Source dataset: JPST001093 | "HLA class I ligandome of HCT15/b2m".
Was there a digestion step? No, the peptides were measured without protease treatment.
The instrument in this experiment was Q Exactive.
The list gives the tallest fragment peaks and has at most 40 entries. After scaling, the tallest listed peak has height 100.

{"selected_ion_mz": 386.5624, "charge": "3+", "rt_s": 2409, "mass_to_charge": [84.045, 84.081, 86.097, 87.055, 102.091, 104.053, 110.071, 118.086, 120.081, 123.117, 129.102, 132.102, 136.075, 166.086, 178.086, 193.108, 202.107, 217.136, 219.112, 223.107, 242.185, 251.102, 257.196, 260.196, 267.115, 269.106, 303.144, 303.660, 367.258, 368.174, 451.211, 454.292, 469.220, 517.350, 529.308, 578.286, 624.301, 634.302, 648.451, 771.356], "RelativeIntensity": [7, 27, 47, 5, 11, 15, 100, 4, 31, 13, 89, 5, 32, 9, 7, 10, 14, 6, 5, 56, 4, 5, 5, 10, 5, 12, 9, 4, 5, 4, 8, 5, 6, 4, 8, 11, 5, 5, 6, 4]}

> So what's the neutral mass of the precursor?
Result 1156.665 Da; calc: (m/z − 1.00728) × 3.

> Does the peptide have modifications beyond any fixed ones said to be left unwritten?
No modifications to list.

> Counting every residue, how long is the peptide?
Residue count: 9.

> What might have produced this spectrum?
SYMKFLKKI
Confidence: 0.98
Not ruled out: -

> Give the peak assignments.
223.107 is a2, 86.097 is L/I immonium, 136.075 is Y immonium, 120.081 is F immonium, 84.081 is K-NH3 immonium, 104.053 is M immonium, 260.196 is y2, 454.292 is y7++, 132.102 is y1, 251.102 is b2, 517.350 is KFLK internal, 242.185 is y2-H2O

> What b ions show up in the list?
b2.